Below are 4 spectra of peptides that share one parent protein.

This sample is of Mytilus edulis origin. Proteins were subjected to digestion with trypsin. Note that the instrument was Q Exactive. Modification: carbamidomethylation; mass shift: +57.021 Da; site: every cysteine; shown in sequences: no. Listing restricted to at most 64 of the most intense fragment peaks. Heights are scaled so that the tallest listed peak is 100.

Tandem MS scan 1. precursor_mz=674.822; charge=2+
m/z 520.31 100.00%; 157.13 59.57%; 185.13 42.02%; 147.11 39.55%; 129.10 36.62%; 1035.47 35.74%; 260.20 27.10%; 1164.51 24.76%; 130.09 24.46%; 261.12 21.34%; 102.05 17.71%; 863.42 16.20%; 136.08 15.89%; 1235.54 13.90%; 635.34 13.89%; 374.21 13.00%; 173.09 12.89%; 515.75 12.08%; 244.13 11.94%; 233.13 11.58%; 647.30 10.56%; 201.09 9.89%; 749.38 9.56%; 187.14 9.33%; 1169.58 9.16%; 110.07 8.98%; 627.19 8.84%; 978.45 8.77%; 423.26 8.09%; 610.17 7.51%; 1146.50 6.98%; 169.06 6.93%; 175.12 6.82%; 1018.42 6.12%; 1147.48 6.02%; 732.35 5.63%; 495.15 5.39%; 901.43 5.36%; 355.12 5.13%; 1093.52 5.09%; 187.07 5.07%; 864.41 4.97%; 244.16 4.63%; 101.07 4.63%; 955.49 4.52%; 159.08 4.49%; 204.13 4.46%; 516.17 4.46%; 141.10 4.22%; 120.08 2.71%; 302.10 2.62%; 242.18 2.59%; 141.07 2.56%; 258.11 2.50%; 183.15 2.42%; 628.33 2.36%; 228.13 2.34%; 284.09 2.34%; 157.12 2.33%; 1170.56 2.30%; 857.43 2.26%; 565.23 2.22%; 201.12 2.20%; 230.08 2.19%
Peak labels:
147.11 → y1 +K
260.20 → y2 +L
423.26 → y3 +Y
520.31 → y4 +P
635.34 → y5 +D
749.38 → y6 +N
863.42 → y7 +N
978.45 → y8 +D
1035.47 → y9 +G
1164.51 → y10 +E
1235.54 → y11 +A
185.13 → b2 +LA
129.10 → y1-H2O
130.09 → y1-NH3
242.18 → y2-H2O
732.35 → y6-NH3
1146.50 → y10-H2O
1147.48 → y10-NH3
157.13 → a2
159.08 → internal EG-CO
169.06 → internal EG-H2O
173.09 → internal AE-CO
187.07 → internal EG
201.09 → internal AE
230.08 → internal DN
233.13 → internal PY-CO
258.11 → internal AEG
261.12 → internal PY
284.09 → internal EGD-H2O
302.10 → internal EGD
374.21 → internal PYL
102.05 → imm(E)
136.08 → imm(Y)
Leading candidate: LAEGDNNDPYLK
How sure: very strong, 99%
Runners-up: none

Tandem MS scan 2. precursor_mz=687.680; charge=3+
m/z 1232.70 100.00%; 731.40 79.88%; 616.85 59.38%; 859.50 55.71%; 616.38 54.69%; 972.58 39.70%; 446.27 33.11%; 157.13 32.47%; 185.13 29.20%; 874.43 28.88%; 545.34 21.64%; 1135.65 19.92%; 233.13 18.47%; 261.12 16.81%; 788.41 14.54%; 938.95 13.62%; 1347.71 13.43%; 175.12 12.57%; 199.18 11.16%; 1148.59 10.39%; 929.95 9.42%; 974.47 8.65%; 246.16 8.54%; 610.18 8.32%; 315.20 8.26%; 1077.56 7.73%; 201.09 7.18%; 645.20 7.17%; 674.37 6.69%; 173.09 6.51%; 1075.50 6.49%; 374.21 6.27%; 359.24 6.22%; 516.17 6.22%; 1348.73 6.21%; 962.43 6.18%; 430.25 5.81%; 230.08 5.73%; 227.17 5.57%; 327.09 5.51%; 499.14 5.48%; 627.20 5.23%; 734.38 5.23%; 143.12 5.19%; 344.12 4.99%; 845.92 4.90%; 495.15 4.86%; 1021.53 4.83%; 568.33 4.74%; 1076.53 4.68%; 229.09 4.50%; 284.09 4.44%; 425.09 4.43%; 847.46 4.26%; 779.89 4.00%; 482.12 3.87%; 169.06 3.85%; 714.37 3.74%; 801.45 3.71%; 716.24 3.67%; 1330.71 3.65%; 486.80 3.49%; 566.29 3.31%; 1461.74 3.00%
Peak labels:
175.12 → y1 +R
246.16 → y2 +A
359.24 → y3 +I
446.27 → y4 +S
545.34 → y5 +V
616.38 → y6 +A
731.40 → y7 +D
859.50 → y8 +K
430.25 → y8^2+
972.58 → y9 +L
486.80 → y9^2+
1135.65 → y10 +Y
568.33 → y10^2+
1232.70 → y11 +P
616.85 → y11^2+
674.37 → y12^2+ +D
788.41 → y14^2+ +NN
845.92 → y15^2+ +D
874.43 → y16^2+ +G
938.95 → y17^2+ +E
974.47 → y18^2+ +A
185.13 → b2 +LA
779.89 → y14-NH3^2+
929.95 → y17-H2O^2+
157.13 → a2
173.09 → internal AE-CO
201.09 → internal AE
229.09 → internal NN
230.08 → internal DN
233.13 → internal PY-CO
261.12 → internal PY
344.12 → internal DNN
374.21 → internal PYL
Leading candidate: LAEGDNNDPYLKDAVSIAR
How sure: very strong, 99%
Runners-up: none

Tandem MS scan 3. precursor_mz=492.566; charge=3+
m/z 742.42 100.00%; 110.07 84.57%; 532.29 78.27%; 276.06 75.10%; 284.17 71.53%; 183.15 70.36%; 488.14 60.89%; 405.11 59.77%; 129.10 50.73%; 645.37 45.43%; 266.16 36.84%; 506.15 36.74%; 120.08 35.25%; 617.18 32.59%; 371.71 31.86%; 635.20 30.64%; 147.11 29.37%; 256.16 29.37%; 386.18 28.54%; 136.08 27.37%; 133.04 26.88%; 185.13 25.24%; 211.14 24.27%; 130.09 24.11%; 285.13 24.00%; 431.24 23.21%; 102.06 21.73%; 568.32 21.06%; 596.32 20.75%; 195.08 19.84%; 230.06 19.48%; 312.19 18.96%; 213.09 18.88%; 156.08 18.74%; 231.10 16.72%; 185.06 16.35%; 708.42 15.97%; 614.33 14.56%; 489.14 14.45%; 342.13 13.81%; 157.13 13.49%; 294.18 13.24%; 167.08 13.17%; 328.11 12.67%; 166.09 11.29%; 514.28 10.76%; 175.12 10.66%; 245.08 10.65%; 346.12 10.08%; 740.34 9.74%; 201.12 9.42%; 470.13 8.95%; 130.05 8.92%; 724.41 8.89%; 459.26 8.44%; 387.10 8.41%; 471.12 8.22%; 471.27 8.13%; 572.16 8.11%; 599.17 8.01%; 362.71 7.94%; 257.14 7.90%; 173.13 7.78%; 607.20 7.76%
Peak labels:
147.11 → y1 +K
284.17 → y2 +H
431.24 → y3 +F
532.29 → y4 +T
645.37 → y5 +I
742.42 → y6 +P
371.71 → y6^2+
276.06 → b2 +CD
405.11 → b3 +E
506.15 → b4 +T
635.20 → b5 +E
129.10 → y1-H2O
130.09 → y1-NH3
266.16 → y2-H2O
514.28 → y4-H2O
724.41 → y6-H2O
362.71 → y6-H2O^2+
387.10 → b3-H2O
488.14 → b4-H2O
617.18 → b5-H2O
133.04 → a1
607.20 → a5
183.15 → internal PI-CO
211.14 → internal PI
213.09 → internal ET-H2O
231.10 → internal ET
245.08 → internal DE
257.14 → internal FH-CO
285.13 → internal FH
294.18 → internal PIT-H2O
312.19 → internal PIT
328.11 → internal DET-H2O
346.12 → internal DET
386.18 → internal TFH
459.26 → internal PITF
596.32 → internal PITFH
102.06 → imm(E)
110.07 → imm(H)
120.08 → imm(F)
Leading candidate: CDETEVPITFHK
How sure: very strong, 99%
Runners-up: none

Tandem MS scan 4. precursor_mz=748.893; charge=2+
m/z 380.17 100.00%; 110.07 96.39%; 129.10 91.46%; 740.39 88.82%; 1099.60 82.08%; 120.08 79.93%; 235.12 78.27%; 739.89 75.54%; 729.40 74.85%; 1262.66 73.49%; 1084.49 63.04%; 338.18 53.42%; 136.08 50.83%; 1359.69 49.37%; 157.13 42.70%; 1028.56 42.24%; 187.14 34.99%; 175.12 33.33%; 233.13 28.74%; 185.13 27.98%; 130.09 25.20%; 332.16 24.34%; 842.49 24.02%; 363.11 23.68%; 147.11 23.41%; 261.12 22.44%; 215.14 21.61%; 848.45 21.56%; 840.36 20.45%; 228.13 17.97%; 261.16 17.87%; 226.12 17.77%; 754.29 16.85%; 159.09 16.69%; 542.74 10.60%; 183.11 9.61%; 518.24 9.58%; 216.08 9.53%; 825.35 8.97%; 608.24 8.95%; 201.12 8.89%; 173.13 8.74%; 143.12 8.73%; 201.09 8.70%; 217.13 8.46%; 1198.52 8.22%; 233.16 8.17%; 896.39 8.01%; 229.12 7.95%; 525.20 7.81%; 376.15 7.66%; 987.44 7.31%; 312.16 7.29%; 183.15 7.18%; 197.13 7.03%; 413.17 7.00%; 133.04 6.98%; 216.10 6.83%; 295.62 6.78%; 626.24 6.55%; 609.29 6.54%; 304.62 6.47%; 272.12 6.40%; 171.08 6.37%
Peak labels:
175.12 → y1 +R
729.40 → y7
842.49 → y8 +L
1028.56 → y9 +W
1099.60 → y10 +A
1262.66 → y11 +Y
235.12 → b2 +HP
312.16 → y3-NH3
380.17 → b3-H2O
739.89 → p-H2O^2+
233.13 → internal PY-CO
261.12 → internal PY
332.16 → internal PYA
110.07 → imm(H)
120.08 → imm(F)
136.08 → imm(Y)
159.09 → imm(W)
740.39 → p-H2O^2+ M+1
Leading candidate: HPYAWLPFGVGPR
How sure: very strong, 99%
Runners-up: none

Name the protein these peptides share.
CYP3A (MEDL_13634, A0A8S3QVL4).

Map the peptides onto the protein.
LAEGDNNDPYLK (107-118), LAEGDNNDPYLKDAVSIAR (107-125), HPYAWLPFGVGPR (443-455), CDETEVPITFHK (483-494).

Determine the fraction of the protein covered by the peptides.
The sequence coverage is 44 of 577 residues, equal to 8%.